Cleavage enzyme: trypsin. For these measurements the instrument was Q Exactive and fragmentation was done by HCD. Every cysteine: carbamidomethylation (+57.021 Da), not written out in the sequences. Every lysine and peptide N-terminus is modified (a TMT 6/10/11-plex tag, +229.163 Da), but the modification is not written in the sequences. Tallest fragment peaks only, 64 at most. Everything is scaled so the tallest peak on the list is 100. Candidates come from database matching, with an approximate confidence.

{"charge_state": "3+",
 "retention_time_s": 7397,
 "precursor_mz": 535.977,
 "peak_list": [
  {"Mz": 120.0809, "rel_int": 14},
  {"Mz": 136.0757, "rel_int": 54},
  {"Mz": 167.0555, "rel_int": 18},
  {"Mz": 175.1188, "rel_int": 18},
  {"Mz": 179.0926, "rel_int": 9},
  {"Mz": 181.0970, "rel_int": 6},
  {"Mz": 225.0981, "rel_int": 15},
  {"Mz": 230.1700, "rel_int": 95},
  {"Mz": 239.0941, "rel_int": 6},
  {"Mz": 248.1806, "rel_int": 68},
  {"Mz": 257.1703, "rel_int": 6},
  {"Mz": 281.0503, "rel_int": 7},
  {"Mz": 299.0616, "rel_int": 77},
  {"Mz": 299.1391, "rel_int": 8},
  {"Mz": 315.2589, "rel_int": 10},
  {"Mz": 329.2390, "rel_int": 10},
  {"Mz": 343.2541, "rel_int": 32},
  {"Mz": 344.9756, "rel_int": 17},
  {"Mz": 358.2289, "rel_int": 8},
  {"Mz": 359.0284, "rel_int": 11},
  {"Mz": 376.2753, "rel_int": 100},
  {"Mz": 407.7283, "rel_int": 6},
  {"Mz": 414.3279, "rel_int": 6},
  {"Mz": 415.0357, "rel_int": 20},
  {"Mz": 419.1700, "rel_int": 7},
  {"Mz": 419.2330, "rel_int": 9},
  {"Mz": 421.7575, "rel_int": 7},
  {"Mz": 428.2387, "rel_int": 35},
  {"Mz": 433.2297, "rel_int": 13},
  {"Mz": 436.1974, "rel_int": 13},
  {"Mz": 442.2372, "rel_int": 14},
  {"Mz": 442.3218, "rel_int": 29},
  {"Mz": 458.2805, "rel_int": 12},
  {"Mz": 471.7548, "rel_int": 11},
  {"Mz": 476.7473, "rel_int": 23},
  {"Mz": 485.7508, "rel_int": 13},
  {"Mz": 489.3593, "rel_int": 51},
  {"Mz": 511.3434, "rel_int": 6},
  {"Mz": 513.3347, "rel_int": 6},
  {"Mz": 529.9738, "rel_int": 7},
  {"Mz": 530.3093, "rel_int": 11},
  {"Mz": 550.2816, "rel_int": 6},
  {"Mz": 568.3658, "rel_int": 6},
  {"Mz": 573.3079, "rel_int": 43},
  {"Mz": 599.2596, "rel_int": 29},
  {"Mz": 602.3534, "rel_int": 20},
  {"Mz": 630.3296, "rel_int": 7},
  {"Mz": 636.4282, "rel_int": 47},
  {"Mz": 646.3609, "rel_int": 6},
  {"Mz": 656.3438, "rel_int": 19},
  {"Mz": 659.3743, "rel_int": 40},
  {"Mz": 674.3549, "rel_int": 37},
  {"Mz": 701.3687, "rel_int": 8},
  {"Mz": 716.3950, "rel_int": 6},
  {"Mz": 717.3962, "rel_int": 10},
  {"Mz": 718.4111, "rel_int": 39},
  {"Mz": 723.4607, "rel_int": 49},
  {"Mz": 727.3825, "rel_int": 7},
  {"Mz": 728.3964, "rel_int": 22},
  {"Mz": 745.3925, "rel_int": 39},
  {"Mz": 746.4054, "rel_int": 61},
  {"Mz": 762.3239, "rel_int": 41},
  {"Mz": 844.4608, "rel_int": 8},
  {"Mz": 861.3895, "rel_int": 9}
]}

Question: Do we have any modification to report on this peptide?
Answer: None to report.

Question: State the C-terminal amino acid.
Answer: That is lysine (K).

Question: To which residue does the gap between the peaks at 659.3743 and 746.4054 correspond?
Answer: Spacing 87.0311 -> serine (S), residue mass 87.0320.

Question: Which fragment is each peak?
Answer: 376.28 y1 +K | 489.36 y2 +I | 636.43 y3 +F | 723.46 y4 +S | 343.25 b1 +L | 442.32 b2 +V | 602.35 b3 +C | 659.37 b4 +G | 746.41 b5 +S | 442.24 b6++ +H | 485.75 b7++ +S | 421.76 y5-H2O++ | 728.40 b5-H2O | 433.23 b6-H2O++ | 476.75 b7-H2O++ | 550.28 b8-H2O++ | 315.26 a1 | 414.33 a2 | 718.41 a5 | 529.97 precursor-H2O+++ | 120.08 imm F | 230.17 whole tag | 530.31 precursor-H2O+++ iso1

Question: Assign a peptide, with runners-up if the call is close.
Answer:
  LVCGSHSFIK | almost certain